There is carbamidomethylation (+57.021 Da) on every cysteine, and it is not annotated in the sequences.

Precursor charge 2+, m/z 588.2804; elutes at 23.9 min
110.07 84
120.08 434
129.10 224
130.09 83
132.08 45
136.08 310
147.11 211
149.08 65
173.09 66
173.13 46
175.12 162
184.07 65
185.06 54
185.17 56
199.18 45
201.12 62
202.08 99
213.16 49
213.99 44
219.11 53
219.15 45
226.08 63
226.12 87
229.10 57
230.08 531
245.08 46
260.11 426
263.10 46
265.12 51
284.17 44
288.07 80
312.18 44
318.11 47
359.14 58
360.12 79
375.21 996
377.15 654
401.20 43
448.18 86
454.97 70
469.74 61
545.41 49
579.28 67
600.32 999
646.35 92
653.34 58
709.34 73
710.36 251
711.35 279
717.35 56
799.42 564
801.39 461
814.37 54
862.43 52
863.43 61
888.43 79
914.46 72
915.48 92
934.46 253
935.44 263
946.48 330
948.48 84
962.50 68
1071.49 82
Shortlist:
1. NDFAQPQPMK (prob. 99%)
Mods: none
Molecular formula: C51H78N14O16S
Calculated mass: 1174.5441 Da
Intensity explained: 57%
Bond coverage: 6 of 9
Organism: Homo sapiens
Measured neutral mass: 1174.546 Da
Order not shown by the fragments: N1-D2, P6-Q7, P8-M9
Peaks accounted for: 600.32 is y5 | 375.21 is y3 | 377.15 is b3 | 799.42 is y7 | 230.08 is b2 | 120.08 is immonium F | 946.48 is y8 | 711.35 is y6-NH3 | 129.10 is y1-H2O | 147.11 is y1 | 202.08 is a2 | 226.12 is internal QP | 448.18 is b4 | 130.09 is y1-NH3 | 360.12 is b3-NH3 | 359.14 is b3-H2O | 229.10 is internal PM | 219.11 is internal FA | 263.10 is internal DF

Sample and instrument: Sample: Homo sapiens. The peptides result from digestion with trypsin. For these spectra the fragmentation method was HCD.